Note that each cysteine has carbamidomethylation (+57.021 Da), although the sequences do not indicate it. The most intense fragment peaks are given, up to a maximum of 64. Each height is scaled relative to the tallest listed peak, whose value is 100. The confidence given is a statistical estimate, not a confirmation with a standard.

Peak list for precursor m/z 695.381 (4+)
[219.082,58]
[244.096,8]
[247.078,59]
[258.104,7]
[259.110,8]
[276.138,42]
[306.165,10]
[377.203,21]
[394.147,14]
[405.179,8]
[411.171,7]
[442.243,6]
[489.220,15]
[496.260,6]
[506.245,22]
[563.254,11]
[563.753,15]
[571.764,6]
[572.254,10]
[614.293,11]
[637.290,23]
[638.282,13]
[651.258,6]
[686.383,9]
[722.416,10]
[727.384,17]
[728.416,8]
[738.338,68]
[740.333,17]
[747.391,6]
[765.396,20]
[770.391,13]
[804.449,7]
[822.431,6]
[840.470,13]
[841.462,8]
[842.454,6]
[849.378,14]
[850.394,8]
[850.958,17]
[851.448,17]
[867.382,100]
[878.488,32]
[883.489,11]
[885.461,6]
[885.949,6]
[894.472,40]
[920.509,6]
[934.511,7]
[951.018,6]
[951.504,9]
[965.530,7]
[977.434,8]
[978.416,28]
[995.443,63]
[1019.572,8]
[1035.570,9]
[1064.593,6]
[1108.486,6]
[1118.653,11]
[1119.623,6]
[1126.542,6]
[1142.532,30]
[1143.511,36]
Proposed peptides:
1. TVAHSPTALISGGTDTHLVFRPLMEK (strong)
Modified residues: none
Elemental formula: C123H200N34O37S
Calculated mass: 2777.4534 Da
Backbone bonds with an ion: 8 of 25
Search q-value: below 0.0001
Source protein: U3 small nucleolar RNA-associated protein 4 homolog (UTP4, Q969X6)
Protein positions: 292-317
Species: Homo sapiens
Identified fragments: 496.26 = b5, 747.39 = b8-H2O, 765.40 = b8, 822.43 = y14(2+), 842.45 = y15-NH3(2+), 850.96 = y15(2+), 878.49 = b9, 885.46 = y16-H2O(2+), 885.95 = y16-NH3(2+), 894.47 = y16(2+), 920.51 = y7, 951.02 = y17(2+), 1019.57 = y8

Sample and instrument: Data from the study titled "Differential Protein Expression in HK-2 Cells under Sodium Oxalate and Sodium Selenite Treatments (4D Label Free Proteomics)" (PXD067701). The analysed material came from Homo sapiens. The digest was prepared with trypsin. The spectra come from Q Exactive, and fragmentation was by HCD.